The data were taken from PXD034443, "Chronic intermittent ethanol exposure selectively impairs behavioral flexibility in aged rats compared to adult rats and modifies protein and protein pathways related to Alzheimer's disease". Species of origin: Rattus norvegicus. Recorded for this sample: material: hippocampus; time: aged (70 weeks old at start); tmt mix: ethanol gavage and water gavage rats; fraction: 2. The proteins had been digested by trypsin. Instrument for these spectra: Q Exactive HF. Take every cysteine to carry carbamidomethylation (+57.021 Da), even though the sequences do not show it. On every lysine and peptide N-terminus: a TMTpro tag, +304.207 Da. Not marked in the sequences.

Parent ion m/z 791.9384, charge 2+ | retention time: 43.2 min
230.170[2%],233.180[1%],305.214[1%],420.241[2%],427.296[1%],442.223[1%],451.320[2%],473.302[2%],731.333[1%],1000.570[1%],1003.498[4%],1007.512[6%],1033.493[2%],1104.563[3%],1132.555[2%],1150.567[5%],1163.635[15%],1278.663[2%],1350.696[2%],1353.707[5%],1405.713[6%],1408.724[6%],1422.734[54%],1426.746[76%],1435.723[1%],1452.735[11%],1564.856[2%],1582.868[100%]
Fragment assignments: none
Suggested sequence: no confident match